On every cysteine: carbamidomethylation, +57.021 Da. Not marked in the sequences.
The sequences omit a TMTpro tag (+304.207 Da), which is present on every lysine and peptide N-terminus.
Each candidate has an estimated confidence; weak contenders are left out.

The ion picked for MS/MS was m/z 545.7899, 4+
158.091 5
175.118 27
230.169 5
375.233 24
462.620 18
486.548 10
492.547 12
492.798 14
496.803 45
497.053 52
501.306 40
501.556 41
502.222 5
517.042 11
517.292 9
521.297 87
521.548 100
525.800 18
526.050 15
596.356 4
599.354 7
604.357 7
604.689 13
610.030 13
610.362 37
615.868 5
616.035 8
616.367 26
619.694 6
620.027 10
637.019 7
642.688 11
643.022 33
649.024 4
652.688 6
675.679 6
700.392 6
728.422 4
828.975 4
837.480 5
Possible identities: {"S(+79.97)RS(+79.97)PRKPIDSLR": 0.90}
Molecular formula: C75[13C]14H158N24[15N]4O30P2
Calculated mass: 2179.1525 Da
Precursor error: -10.1 ppm
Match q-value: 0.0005
Neutral mass: 2179.130 Da
Identified fragments:
158.09,y1-NH3+
175.12,y1+
375.23,y3+
462.62,y9+++
521.30,prec-H3PO4++++
521.55,prec-H3PO4++++ isotope
700.39,y6+

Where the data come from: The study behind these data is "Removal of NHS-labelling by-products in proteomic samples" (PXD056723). Species listed for the study: Homo sapiens and Bos taurus. Sample details: strain: Expi293; material: cell line tryptic peptides; treatment: pooled quench conditions; extract: phosphopeptide enriched (Zr IMAC); pooled channels: Tris, hydroxylamine, methylamine quench. The protease used was trypsin. Data were collected with HCD fragmentation on Orbitrap Ascend.